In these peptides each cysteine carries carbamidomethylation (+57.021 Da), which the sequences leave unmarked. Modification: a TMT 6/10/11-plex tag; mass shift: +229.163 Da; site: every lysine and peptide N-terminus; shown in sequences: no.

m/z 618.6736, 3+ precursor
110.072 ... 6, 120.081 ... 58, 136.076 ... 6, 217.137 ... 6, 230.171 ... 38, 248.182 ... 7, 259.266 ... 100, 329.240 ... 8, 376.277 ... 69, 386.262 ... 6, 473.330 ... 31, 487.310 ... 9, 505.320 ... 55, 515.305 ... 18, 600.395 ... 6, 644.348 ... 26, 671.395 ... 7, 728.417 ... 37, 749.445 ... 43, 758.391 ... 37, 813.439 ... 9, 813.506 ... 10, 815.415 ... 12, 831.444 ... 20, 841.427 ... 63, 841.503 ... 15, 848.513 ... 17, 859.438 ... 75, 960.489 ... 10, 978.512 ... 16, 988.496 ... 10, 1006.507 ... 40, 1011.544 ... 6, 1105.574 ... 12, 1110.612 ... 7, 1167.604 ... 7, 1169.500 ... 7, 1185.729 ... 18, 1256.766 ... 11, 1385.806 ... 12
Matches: {"VGEENTFVMLEK": "almost certain, 99%"}
Calculated monoisotopic mass: 1853.0010 Da | Precursor mass error: -1.1 ppm | Matched intensity: 66% | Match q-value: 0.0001 | Protein match: Putative monooxygenase YcnE (ycnE, P94425) | Organism: Bacillus subtilis
Peak identities:
120.081: immonium F
230.171: whole tag
329.240: b1
376.277: y1
386.262: b2
487.310: a3
505.320: y2
515.305: b3
600.395: y3-H2O
644.348: b4
749.445: y4
758.391: b5
831.444: a6
841.427: b6-H2O
848.513: y5
859.438: b6
978.512: a7
988.496: b7-H2O
1006.507: b7
1105.574: b8

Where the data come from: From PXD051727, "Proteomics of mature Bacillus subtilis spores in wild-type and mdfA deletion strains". The sample derives from Bacillus subtilis PY79. Experimental condition: strain: PY79; material: mature spores; extract: high pH reversed-phase peptide fraction; fraction: 3. The peptides result from digestion with trypsin. For these measurements the instrument was Orbitrap Fusion.